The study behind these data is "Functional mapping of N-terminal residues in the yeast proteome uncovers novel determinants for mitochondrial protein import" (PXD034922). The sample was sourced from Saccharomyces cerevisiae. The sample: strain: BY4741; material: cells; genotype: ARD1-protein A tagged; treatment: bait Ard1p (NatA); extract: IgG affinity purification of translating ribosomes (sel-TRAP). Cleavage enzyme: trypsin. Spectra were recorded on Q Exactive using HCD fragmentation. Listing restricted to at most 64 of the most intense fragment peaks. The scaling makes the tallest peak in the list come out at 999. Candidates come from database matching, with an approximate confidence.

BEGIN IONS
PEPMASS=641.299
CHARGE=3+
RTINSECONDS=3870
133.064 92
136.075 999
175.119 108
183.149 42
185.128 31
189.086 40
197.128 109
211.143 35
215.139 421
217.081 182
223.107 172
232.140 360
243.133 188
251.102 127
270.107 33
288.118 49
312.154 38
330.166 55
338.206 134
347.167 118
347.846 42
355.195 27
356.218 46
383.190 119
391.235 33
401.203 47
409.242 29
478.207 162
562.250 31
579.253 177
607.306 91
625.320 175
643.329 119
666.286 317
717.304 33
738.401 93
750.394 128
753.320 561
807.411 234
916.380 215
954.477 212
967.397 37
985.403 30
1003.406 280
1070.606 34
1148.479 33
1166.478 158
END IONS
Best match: EIIADTIYSYSSTMDGR, 99%
Monoisotopic mass: 1920.8775 Da
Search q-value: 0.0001
Protein: SMY2 homolog 2 (SYH1, Q02875)
Location: 783-799
Precursor neutral mass: 1920.875 Da
Ions assigned: 136.075: imm(Y), 175.119: y1, 185.128: IA internal, 189.086: ST internal, 215.139: a2, 217.081: DT internal, 223.107: YS-CO internal, 232.140: y2, 243.133: b2, 251.102: YS internal, 270.107: ADT-H2O internal, 288.118: ADT internal, 312.154: DTI-H2O internal, 330.166: DTI internal, 338.206: b3-H2O, 347.167: y3, 356.218: b3, 401.203: IADT internal, 409.242: b4-H2O, 478.207: y4, 579.253: y5, 625.320: b6-H2O, 643.329: b6, 666.286: y6, 738.401: b7-H2O, 753.320: y7, 916.380: y8, 985.403: y9-H2O, 1003.406: y9, 1166.478: y10